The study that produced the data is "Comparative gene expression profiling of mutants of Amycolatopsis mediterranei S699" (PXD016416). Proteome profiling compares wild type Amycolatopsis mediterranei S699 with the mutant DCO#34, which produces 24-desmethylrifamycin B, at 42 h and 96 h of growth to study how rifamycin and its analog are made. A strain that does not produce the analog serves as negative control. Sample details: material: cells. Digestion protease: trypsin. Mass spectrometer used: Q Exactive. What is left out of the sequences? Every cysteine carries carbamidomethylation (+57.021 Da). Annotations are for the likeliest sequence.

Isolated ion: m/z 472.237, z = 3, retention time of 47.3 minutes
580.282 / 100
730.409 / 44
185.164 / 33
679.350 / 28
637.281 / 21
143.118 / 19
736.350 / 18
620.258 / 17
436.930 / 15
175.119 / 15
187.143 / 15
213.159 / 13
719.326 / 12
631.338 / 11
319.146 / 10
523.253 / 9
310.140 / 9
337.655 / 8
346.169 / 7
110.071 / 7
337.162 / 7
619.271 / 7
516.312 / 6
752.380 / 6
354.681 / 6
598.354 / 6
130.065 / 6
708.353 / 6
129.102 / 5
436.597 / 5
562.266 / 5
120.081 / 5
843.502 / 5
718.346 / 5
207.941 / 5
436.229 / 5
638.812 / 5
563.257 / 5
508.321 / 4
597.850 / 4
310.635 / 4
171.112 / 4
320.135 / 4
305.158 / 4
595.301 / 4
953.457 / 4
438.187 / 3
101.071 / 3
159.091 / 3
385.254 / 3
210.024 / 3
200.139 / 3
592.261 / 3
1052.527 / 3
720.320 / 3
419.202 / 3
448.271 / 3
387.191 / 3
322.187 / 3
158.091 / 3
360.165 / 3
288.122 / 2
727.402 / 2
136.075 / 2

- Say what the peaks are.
  y1+ at 175.119 | y2+ at 322.187 | y3+ at 436.229 | y5+ at 580.282 | y6+ at 679.350 | b3+ at 337.162 | b5+ at 637.281 | b5++ at 319.146 | b6+ at 736.350 | y1-NH3+ at 158.091 | y2-NH3+ at 305.158 | y3-NH3+ at 419.202 | y5-H2O+ at 562.266 | y5-NH3+ at 563.257 | b3-NH3+ at 320.135 | b5-H2O+ at 619.271 | b5-NH3+ at 620.258 | b5-H2O++ at 310.140 | b5-NH3++ at 310.635 | b6-H2O+ at 718.346 | b6-NH3+ at 719.326 | b6-NH3++ at 360.165 | a1+ at 101.071 | a6+ at 708.353 | int(HWN) at 438.187 | immonium H at 110.071 | immonium F at 120.081 | immonium W at 159.091

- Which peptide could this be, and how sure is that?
  * QAHWNVVGSNFR	99%

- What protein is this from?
  Starvation-inducible DNA protecting protein (RAM_45510, A0A9R0P7B7), residues 38 to 49.